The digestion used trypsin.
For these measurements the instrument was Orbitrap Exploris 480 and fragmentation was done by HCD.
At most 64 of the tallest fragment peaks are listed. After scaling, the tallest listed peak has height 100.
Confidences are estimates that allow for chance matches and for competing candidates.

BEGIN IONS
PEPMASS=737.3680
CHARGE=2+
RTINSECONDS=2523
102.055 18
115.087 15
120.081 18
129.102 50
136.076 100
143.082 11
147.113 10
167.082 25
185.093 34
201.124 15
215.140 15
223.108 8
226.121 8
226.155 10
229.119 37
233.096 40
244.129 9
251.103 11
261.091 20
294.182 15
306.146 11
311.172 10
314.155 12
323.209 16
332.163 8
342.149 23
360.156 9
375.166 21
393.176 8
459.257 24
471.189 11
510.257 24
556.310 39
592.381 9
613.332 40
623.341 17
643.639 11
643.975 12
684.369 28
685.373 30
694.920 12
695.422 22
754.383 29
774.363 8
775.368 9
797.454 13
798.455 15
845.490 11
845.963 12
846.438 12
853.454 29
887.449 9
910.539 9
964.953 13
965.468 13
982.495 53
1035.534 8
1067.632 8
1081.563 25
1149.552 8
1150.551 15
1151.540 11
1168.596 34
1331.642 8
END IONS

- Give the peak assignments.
  147.113 y1 +K, 294.182 y2 +F, 510.257 y4 +SE, 623.341 y5 +L, 754.383 y6 +M, 853.454 y7 +V, 982.495 y8 +E, 1081.563 y9 +V, 1168.596 y10 +S, 143.082 b2 +AA, 306.146 b3 +Y, 393.176 b4 +S, 129.102 y1-H2O, 965.468 y8-NH3, 375.166 b4-H2O, 115.087 a2, 314.155 int(MLS-H2O), 332.163 int(MLS), 102.055 E immonium, 120.081 F immonium, 136.076 Y immonium

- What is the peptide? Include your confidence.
  1. AAYSVEVMLSEFK	99%

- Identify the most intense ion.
  Peak at m/z 136.076, assigned Y immonium: the immonium ion of tyrosine.

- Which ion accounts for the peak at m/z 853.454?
  It is y7 at m/z 853.454: the last 7 residues (VMLSEFK), charge 1+.